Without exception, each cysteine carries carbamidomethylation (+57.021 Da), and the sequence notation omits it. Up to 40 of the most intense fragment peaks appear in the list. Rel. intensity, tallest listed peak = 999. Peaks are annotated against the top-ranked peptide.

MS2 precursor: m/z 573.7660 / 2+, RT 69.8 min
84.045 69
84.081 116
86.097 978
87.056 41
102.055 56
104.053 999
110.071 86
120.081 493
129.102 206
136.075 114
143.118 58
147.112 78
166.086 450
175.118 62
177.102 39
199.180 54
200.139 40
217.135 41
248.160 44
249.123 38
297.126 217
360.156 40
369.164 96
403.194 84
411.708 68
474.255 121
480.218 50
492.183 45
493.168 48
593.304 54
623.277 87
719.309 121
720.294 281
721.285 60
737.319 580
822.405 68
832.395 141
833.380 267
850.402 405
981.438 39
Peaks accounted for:
- 166.086: y1 +F
- 297.126: y2 +M
- 623.277: b5
- 737.319: b6 +N
- 369.164: b6++
- 850.402: b7 +I
- 981.438: b8 +M
- 492.183: b4-H2O
- 493.168: b4-NH3
- 719.309: b6-H2O
- 720.294: b6-NH3
- 360.156: b6-H2O++
- 832.395: b7-H2O
- 833.380: b7-NH3
- 822.405: a7
- 480.218: HDLN internal
- 84.045: imm. E-H2O
- 86.097: imm. L/I
- 87.056: imm. N
- 102.055: imm. E
- 104.053: imm. M
- 110.071: imm. H
- 120.081: imm. F
Match: QEHDLNIMF (confident)
Modified residues: none | Chemical formula: C50H75N13O16S | Precursor error: -0.1 ppm | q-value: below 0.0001 | Neutral mass: 1145.517 Da | Residues the ladder does not order: Q1-L5

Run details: Source species: Nasonia vitripennis. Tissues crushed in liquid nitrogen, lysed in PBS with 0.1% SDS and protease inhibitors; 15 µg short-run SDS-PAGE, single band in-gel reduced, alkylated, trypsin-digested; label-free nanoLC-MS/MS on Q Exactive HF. Proteins were proteolysed with trypsin. Acquisition was done on Q Exactive HF.